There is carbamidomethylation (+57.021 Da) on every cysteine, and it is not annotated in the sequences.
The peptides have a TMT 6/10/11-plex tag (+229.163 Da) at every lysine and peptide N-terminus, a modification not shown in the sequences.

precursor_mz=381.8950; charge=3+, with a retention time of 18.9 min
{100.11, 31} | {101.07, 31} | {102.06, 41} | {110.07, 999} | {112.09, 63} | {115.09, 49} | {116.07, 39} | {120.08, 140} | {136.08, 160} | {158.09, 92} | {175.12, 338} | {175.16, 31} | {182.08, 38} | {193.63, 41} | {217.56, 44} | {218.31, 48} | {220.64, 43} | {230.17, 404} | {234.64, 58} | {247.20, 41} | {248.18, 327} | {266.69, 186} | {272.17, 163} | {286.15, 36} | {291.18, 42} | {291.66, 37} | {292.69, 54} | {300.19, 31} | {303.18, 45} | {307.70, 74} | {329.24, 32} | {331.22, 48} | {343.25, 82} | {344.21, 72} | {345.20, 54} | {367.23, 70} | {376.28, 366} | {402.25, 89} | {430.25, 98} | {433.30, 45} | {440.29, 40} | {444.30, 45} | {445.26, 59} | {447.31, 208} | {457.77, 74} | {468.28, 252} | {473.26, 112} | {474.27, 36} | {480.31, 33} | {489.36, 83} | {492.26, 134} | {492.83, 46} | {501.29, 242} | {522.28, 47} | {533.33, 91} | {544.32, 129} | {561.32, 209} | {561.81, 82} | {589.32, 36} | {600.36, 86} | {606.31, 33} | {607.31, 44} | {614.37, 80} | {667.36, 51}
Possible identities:
* AEAVAAVQR - 99%
Modified residues: only the fixed ones; Molecular formula: C46[13C]4H87N14[15N]O15; Precursor error: +1.8 ppm; Intensity explained: 24%; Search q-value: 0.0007; Measured neutral mass: 1142.663 Da; Order not fixed by the main ion series: A1-E2
Peaks accounted for: 175.12 y1, 303.18 y2, 402.25 y3, 544.32 y5, 430.25 b2, 501.29 b3, 600.36 b4, 158.09 y1-NH3, 286.15 y2-NH3, 101.07 imm. Q, 102.06 imm. E, 112.09 imm. R-NH3, 230.17 intact tag

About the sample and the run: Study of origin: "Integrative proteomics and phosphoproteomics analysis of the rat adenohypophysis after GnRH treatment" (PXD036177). Source organism: Rattus norvegicus. Sample conditions: material: adenohypophysis; multiplexed conditions: negative control and GnRH (gonadorelin) treated. enzyme=trypsin. Peptides were fragmented with HCD and the spectra were recorded on Q Exactive HF.